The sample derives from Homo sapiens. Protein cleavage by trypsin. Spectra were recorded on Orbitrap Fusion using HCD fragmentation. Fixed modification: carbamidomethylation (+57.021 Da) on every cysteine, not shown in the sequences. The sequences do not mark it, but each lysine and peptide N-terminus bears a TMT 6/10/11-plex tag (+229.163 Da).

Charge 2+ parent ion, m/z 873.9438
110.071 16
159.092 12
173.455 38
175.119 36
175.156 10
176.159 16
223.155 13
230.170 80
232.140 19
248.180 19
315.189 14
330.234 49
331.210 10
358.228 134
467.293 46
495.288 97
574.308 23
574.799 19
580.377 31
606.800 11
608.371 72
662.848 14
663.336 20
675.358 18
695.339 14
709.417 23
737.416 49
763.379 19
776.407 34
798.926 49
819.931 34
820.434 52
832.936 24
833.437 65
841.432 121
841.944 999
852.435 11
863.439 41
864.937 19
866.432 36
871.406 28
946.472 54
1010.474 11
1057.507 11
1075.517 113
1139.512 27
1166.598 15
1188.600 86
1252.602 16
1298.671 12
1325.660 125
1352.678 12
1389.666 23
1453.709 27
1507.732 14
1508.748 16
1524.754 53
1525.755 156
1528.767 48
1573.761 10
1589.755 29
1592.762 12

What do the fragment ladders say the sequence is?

The precursor sits at m/z 873.9438 with charge 2+, so the neutral mass is 1745.873 Da.

Series: y; read from: C-terminus; start: water plus a proton (19.018):
y1 175.119: +156.101 = R
y2 232.140: +57.021 = G
y3 331.210: +99.070 = V
y5 574.308: +243.098 = a gap that fits D + Q, or E + N, or G + W (order open)
y6 675.358: +101.050 = T
y7 776.407: +101.049 = T
y8 863.439: +87.032 = S
y9 1010.474: +147.035 = M(+15.99)
y10 1139.512: +129.038 = E
y11 1252.602: +113.090 = L/I
y12 1389.666: +137.064 = H
Between the last y ion and the whole peptide (MH+): 357.21 = Q with the terminal +229.16

Starting from a proton (1.007), the b series reads from the N-terminus:
b1 358.228: +357.221 = Q with the terminal +229.16
b2 495.288: +137.060 = H
b3 608.371: +113.083 = L/I
b4 737.416: +129.045 = E

So far the sequence reads QHLEM(ox)STT[243.098]VGR, with masses in place of the unread parts. L stands for leucine or isoleucine, which have the same mass.

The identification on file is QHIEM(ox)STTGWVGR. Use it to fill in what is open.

GW weighs 243.101, for the gap of 243.098.
The whole peptide comes to 1745.872 Da, against 1745.873 measured.

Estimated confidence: 99%
Identified fragments: 175.119 -> y1+, 232.140 -> y2+, 331.210 -> y3+, 574.308 -> y5+, 675.358 -> y6+, 776.407 -> y7+, 863.439 -> y8+, 1010.474 -> y9+, 1139.512 -> y10+, 1252.602 -> y11+, 1389.666 -> y12+, 695.339 -> y12++, 358.228 -> b1+, 495.288 -> b2+, 608.371 -> b3+, 737.416 -> b4+, 946.472 -> y9-CH4SO+, 1075.517 -> y10-CH4SO+, 1188.600 -> y11-CH4SO+, 1325.660 -> y12-CH4SO+, 663.336 -> y12-CH4SO++, 866.432 -> b5-H2O+, 1166.598 -> b9-CH4SO+, 606.800 -> b9-H2O++, 1352.678 -> b10-CH4SO+, 330.234 -> a1+, 467.293 -> a2+, 580.377 -> a3+, 709.417 -> a4+, 841.944 -> prec-CH4SO++, 864.937 -> prec-H2O++, 110.071 -> immonium H, 159.092 -> immonium W, 230.170 -> whole tag